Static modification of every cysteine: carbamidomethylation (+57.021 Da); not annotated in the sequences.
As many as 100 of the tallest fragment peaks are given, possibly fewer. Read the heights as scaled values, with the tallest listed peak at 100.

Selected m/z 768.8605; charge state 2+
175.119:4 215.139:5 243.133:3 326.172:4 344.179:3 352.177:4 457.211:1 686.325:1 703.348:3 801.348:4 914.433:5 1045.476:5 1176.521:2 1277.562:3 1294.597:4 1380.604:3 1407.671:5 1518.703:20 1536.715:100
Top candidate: ELTMMIDEENRR, 90%
PTMs: none; Elemental formula: C61H105N19O23S2; Precursor error: -0.5 ppm; Share of listed intensity explained: 85%; Backbone bonds with an ion: 5 of 11; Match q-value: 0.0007; Source protein: Eukaryotic translation initiation factor 4 gamma 3 isoform X1 (LOC113495640, A0A7E5VPR5); Species: Trichoplusia ni; Precursor neutral mass: 1535.706 Da
Fragment annotation:
175.119,y1
703.348,y5
1294.597,y10
1407.671,y11
243.133,b2
344.179,b3
686.325,y5-17
801.348,y6-17
914.433,y7-17
1045.476,y8-17
1176.521,y9-17
1277.562,y10-17
326.172,b3-18
457.211,b4-18
215.139,a2
1536.715,p

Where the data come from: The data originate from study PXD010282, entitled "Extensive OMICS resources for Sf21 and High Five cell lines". Species listed for the study: Spodoptera frugiperda and Trichoplusia ni. The sample: strain: High Five; material: cells; extract: tryptic peptides, high pH reversed-phase prefractionated; method: MaxQuant Andromeda peak list, HCD FTMS. Digestion protease: trypsin. These are deconvoluted peaks, so an ion of higher charge, the precursor included, can appear at its 1+ m/z.